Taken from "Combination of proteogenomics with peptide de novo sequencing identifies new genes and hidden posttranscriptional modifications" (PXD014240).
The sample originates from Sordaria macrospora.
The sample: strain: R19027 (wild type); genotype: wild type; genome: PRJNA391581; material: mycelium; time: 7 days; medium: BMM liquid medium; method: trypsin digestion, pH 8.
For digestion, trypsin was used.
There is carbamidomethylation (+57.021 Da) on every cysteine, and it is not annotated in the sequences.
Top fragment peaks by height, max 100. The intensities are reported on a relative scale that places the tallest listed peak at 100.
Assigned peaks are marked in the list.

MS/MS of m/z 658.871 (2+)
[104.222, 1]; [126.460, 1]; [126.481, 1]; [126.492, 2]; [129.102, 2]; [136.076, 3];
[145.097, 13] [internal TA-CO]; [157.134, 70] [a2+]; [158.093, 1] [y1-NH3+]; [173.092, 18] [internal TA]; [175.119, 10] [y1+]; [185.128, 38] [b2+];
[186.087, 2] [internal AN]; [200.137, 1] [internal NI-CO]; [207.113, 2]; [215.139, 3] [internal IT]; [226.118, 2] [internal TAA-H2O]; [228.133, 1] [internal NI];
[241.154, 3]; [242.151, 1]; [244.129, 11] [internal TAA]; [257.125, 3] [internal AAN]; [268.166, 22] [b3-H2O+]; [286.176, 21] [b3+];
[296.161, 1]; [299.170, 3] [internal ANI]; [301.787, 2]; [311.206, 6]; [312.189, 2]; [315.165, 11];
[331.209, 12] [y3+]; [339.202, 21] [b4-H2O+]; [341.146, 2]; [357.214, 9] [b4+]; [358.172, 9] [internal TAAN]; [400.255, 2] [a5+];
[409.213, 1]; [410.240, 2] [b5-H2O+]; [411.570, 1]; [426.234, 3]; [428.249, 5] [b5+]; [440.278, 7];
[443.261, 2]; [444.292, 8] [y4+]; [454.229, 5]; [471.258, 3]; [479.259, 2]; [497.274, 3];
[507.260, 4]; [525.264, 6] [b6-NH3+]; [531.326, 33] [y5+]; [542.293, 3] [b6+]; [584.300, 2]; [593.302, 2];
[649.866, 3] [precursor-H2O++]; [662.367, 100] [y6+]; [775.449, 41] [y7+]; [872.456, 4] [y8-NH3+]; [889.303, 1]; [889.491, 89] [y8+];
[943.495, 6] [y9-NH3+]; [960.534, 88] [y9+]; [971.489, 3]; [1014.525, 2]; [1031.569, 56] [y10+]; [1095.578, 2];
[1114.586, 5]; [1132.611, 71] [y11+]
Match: AITAANIMSLGVR
Probability correct: 0.99
Lower-ranked matches: none close
Modified residues: none
Chemical formula: C56H101N17O17S
Explained intensity: 90%
Bond coverage: 10 of 12
Protein match: Proteasome alpha-type subunits domain-containing protein (SMACR_05500, A0A8S9A1W0)
Location: 29-41